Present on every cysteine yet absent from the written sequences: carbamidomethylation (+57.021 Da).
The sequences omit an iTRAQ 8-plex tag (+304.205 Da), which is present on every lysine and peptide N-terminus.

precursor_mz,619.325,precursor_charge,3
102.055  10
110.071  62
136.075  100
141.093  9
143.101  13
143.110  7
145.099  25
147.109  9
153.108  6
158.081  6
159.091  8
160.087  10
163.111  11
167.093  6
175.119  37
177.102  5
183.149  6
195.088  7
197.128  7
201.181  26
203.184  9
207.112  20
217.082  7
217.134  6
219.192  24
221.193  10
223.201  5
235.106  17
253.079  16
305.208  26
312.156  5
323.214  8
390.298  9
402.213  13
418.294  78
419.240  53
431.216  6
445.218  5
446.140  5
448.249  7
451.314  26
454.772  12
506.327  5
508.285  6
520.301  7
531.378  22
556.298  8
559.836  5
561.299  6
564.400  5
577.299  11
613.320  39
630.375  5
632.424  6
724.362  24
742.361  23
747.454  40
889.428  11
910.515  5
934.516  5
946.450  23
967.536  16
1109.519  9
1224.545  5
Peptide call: ILTDYGFEGHPFR
Match confidence: confident, 99%
PTMs: only the fixed ones | Explained intensity: 58% | Bond coverage: 11 of 12 | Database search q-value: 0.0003 | Measured neutral mass: 1854.953 Da | Order not shown by the fragments: P11-F12
Matched peaks:
imm. Y	136.075
b1	418.294
imm. H	110.071
y3	419.240
b4	747.454
y5	613.320
y1	175.119
y8	946.450
y6	742.361
b2	531.378
b6	967.536
y3-NH3	402.213
y7	889.428
imm. E	102.055
y9	1109.519
a1	390.298
y4	556.298
int. GH	195.088
int. TD	217.082
b3	632.424
int. GH-CO	167.093
y10	1224.545
b5	910.515
y7++	445.218

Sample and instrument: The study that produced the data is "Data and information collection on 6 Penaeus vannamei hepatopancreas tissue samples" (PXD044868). Sample: Penaeus vannamei. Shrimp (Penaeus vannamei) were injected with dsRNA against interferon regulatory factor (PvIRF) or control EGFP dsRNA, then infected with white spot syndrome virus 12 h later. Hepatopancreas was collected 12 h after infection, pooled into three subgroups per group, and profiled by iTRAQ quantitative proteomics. Conditions of this sample: material: hepatopancreas; treatment: white spot syndrome virus infection; time: 12 h post infection. Peptides were generated by digestion with trypsin. The instrument used was Q Exactive HF.